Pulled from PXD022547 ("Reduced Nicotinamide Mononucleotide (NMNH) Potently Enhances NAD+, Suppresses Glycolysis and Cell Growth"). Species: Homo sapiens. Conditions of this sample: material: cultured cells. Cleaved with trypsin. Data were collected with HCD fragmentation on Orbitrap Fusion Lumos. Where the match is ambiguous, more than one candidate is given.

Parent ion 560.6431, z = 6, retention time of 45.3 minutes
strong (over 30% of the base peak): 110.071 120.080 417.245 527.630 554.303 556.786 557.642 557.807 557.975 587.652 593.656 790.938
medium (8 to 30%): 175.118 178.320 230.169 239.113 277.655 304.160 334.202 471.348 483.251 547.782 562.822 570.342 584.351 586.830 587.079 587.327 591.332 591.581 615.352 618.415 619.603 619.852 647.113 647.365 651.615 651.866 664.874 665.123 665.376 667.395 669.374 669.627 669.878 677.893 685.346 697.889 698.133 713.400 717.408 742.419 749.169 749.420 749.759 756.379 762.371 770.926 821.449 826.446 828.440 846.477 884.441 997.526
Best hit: HTQIRPTMFPPK(+229.16)DPEK(+229.16)LQAMHLER
Assignment confidence: 0.99
Chemical formula: C144[13C]8H246N40[15N]2O39S2
Calculated mass: 3357.8208 Da
Precursor mass error: -1.7 ppm
Backbone bonds with an ion: 15 of 23
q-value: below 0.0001
Protein: RNA cytosine C(5)-methyltransferase NSUN2 (NSUN2, Q08J23)
Residues: 385-408
Protein's organism: Homo sapiens
Precursor neutral mass: 3357.815 Da
Marked peaks: 110.071 imm H, 120.080 imm F, 175.118 y1+, 230.169 cleaved tag, 239.113 b2+, 277.655 y4++, 304.160 y2+, 417.245 y3+, 471.348 int. K(+229.16)L, 483.251 b8++, 527.630 y11+++, 547.782 b9-H2O++, 554.303 y4+, 556.786 b9++, 557.642 prec-H2O^6, 557.807 prec-NH3^6, 557.975 prec-NH3^6 iso1, 570.342 int. PK(+229.16)D, 593.656 b13+++, 667.395 int. PPK(+229.16)D, 669.374 y9-NH3++, 669.878 y9-NH3++ iso1, 677.893 y9++, 685.346 y5+, 717.408 y14+++, 742.419 y10++, 749.759 y15+++, 756.379 y6+, 790.938 y11++, 884.441 y7+, 997.526 y8+